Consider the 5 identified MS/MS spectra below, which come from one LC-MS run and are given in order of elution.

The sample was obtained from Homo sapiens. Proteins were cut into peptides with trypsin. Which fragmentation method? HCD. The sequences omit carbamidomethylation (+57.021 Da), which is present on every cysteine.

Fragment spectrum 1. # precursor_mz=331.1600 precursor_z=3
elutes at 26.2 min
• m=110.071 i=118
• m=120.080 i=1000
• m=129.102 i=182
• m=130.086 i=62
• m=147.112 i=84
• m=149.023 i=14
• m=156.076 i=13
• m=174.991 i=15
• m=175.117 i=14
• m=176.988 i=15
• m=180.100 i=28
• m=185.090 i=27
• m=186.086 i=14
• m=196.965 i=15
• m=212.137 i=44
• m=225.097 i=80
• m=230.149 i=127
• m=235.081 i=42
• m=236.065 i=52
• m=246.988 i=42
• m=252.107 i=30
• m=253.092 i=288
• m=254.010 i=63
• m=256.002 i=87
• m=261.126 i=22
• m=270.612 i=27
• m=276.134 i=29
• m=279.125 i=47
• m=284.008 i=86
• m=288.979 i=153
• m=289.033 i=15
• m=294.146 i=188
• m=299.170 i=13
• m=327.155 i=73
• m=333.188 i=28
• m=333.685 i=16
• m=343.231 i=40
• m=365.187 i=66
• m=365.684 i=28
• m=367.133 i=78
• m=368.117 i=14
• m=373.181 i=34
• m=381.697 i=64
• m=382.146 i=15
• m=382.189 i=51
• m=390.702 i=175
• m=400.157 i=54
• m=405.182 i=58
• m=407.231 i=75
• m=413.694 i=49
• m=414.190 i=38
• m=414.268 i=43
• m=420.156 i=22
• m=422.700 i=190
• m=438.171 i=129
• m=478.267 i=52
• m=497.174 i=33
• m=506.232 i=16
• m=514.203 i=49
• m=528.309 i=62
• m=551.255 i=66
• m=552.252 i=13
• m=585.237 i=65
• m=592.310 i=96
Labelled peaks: 147.112 y1 | 294.146 y2 | 407.231 y3 | 478.267 y4 | 592.310 y5 | 365.187 y6^2 | 422.700 y7^2 | 400.157 b3 | 514.203 b4 | 585.237 b5 | 129.102 y1-H2O | 130.086 y1-NH3 | 230.149 y2-CH4SO | 276.134 y2-H2O | 343.231 y3-CH4SO | 414.268 y4-CH4SO | 528.309 y5-CH4SO | 333.188 y6-CH4SO^2 | 390.702 y7-CH4SO^2 | 413.694 y7-H2O^2 | 414.190 y7-NH3^2 | 382.146 b3-H2O | 497.174 b4-NH3 | 186.086 internal NA | 225.097 internal DH-CO | 252.107 internal HN | 253.092 internal DH | 261.126 internal IM(+15.99) | 299.170 internal NAI | 367.133 internal DHN | 438.171 internal DHNA | 110.071 immonium H | 120.080 immonium F
Best hit: FDHNAIM(+15.99)K, 99%

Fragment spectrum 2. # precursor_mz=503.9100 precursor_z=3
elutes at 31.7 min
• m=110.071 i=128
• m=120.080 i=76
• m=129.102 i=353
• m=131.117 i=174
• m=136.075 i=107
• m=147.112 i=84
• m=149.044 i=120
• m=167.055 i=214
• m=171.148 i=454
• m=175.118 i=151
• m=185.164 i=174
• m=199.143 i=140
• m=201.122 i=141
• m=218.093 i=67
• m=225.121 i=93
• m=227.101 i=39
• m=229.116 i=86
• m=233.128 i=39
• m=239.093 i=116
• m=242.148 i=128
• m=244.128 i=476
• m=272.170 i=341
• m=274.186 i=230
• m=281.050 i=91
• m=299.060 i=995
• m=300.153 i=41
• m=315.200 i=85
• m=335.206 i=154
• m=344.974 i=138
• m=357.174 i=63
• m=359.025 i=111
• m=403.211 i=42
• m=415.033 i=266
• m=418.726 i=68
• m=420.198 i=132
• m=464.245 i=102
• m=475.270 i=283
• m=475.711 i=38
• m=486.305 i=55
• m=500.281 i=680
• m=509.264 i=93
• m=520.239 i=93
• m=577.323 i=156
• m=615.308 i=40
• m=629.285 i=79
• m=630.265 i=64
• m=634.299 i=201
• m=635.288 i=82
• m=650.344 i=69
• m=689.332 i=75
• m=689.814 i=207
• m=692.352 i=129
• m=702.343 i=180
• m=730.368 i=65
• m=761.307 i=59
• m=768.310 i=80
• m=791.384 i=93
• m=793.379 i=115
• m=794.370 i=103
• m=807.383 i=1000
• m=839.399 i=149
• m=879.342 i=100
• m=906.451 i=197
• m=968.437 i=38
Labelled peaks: 175.118 y1 | 274.186 y2 | 500.281 y4 | 615.308 y5 | 702.343 y6 | 839.399 y7 | 420.198 y7^2 | 968.437 y8 | 520.239 y9^2 | 634.299 y11^2 | 242.148 b2 | 357.174 b3 | 807.383 b7 | 475.711 y8-H2O^2 | 689.332 y12-H2O^2 | 689.814 y12-NH3^2 | 225.121 b2-NH3 | 300.153 internal DLA | 110.071 immonium H
Best hit: LQDLAEHSDPEVR isolated at M+1, 90%

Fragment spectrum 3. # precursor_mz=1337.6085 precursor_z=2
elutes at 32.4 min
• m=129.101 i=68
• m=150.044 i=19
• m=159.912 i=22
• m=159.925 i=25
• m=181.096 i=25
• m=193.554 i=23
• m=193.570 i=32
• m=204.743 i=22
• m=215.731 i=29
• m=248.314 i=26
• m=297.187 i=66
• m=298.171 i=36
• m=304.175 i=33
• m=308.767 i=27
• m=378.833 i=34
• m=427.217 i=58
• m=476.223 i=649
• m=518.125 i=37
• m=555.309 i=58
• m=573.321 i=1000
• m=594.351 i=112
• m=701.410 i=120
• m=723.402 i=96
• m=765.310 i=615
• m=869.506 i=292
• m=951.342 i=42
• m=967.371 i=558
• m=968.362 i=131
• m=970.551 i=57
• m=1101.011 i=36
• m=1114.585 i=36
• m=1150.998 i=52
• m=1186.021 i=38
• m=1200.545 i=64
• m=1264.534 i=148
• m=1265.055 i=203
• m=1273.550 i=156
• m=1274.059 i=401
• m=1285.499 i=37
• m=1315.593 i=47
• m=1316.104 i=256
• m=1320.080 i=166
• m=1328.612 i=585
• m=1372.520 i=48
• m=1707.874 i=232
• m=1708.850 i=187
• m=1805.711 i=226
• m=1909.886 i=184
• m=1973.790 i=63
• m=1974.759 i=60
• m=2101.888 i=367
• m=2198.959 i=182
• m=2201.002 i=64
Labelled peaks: 573.321 y5 | 701.410 y6 | 869.506 y8 | 970.551 y9 | 1909.886 y19 | 1186.021 y24^2 | 304.175 b2 | 476.223 b4 | 765.310 b7 | 967.371 b9 | 1285.499 b12 | 1372.520 b13 | 1805.711 b18 | 1973.790 b20 | 2101.888 b21 | 2198.959 b22 | 129.101 y1-H2O | 555.309 y5-H2O | 1328.612 p-H2O^2 | 427.217 internal PTVE
Best hit: RFGDSSDSDNGFSSTGSTPAKPTVEK, 90%

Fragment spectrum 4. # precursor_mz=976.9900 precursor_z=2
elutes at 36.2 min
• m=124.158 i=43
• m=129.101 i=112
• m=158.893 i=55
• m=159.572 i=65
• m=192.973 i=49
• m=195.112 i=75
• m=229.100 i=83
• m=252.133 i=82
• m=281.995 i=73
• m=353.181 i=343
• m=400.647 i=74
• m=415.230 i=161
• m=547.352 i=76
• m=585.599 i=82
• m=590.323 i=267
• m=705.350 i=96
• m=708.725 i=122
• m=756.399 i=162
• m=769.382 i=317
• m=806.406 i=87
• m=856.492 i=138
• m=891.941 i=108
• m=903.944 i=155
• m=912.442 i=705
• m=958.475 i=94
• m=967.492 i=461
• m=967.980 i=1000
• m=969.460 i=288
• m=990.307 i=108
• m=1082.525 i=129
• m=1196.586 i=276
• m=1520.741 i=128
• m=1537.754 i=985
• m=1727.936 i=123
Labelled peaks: 590.323 y5 | 705.350 y6 | 806.406 y7 | 969.460 y8 | 1196.586 y10 | 1537.754 y13 | 769.382 y13^2 | 912.442 y16^2 | 415.230 b4 | 756.399 b7 | 129.101 y1-H2O | 1520.741 y13-NH3 | 903.944 y16-NH3^2 | 967.492 p-H2O^2 | 967.980 p-NH3^2 | 229.100 internal PM
Best hit: KTGQPMINLYTDRETGK isolated at M+1, 90%

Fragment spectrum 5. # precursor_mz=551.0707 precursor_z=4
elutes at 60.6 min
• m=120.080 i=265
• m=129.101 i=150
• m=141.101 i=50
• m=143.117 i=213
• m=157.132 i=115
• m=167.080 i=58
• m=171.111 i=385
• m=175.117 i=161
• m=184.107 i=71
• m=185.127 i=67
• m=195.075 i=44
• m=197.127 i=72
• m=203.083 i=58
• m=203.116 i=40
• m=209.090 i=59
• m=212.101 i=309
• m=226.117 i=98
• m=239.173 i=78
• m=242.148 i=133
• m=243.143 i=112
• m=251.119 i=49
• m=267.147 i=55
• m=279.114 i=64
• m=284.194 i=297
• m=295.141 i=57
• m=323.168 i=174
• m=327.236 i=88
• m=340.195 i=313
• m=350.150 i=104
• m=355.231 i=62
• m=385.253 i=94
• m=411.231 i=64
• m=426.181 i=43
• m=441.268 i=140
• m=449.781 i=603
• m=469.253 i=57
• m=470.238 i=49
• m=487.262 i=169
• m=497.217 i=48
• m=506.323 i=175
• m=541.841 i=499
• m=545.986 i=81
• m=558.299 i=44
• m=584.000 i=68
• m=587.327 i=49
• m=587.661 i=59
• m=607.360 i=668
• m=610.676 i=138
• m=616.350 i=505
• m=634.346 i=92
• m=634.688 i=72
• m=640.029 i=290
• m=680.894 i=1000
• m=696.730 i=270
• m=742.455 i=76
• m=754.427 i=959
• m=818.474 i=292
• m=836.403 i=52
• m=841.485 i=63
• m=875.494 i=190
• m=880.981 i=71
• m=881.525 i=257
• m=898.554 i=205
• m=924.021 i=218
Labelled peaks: 175.117 y1 | 385.253 y3 | 898.554 y7 | 449.781 y7^2 | 506.323 y8^2 | 541.841 y9^2 | 607.360 y10^2 | 680.894 y11^2 | 754.427 y12^2 | 818.474 y13^2 | 545.986 y13^3 | 875.494 y14^2 | 584.000 y14^3 | 924.021 y15^2 | 616.350 y15^3 | 640.029 y16^3 | 696.730 y18^3 | 171.111 b2 | 284.194 b3 | 355.231 b4 | 841.485 b8 | 881.525 y7-NH3 | 441.268 y7-NH3^2 | 143.117 a2 | 327.236 a4 | 157.132 internal LA-CO | 184.107 internal PN-CO | 185.127 internal LA | 203.083 internal MA | 212.101 internal PN | 242.148 internal GLA | 243.143 internal NK | 251.119 internal FM-CO | 267.147 internal FF-CO | 279.114 internal FM | 295.141 internal FF | 340.195 internal PNK | 350.150 internal FMA | 411.231 internal APNK | 426.181 internal FFM | 487.262 internal PNKF | 497.217 internal FFMA | 120.080 immonium F
Best hit: LGLAPNKFFMAIPFIRPLR, 99%